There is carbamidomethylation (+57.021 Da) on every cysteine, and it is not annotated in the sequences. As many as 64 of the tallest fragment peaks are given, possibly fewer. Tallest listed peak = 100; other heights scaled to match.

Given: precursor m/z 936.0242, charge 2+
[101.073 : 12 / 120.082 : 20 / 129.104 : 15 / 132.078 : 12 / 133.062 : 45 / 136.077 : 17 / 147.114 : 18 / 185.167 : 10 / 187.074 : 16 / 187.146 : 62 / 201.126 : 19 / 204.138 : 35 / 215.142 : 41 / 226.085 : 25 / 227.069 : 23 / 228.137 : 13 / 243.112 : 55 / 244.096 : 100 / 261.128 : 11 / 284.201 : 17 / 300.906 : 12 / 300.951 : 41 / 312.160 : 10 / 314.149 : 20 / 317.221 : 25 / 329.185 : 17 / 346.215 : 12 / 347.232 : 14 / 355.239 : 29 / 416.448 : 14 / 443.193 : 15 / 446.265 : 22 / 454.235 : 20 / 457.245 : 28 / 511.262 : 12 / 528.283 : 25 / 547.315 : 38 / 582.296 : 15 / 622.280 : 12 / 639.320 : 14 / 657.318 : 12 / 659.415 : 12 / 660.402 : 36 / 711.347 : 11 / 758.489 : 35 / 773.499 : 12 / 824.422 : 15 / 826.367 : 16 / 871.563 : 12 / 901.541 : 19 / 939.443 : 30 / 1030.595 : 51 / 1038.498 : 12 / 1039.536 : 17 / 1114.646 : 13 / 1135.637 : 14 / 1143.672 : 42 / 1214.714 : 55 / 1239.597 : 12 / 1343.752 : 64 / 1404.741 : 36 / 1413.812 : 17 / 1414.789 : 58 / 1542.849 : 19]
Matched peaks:
* 101.07 = imm Q
* 129.10 = y1-H2O
* 147.11 = y1
* 187.15 = a2
* 204.14 = y2
* 215.14 = b2
* 228.14 = int LN
* 243.11 = int NQ
* 312.16 = b3-NH3
* 314.15 = int NQA
* 317.22 = y3
* 329.19 = b3
* 355.24 = int QIL
* 443.19 = int NQAE
* 446.27 = y4
* 457.25 = b4
* 511.26 = b5-NH3
* 528.28 = b5
* 547.32 = y5
* 639.32 = b6-H2O
* 657.32 = b6
* 660.40 = y6
* 711.35 = b7-NH3
* 824.42 = b8-NH3
* 901.54 = y8
* 1030.60 = y9
* 1143.67 = y10
* 1214.71 = y11
* 1343.75 = y12
* 1414.79 = y13
* 1542.85 = y14
Possible peptides:
1. TLNQAEALEQILTELGK, probability 99%
Monoisotopic mass: 1870.0048 Da | Protein match: Adenylate kinase (adk, A0AAW9JXV1) | Residues: 89-105 | Protein's organism: Carnobacterium maltaromaticum

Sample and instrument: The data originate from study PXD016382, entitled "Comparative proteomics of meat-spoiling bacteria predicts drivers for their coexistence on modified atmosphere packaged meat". Conditions of this sample: material: bacterial cells; medium: meat simulation medium; time: exponential growth phase. The digest was prepared with trypsin. MS instrument: Q Exactive HF-X | fragmentation: HCD.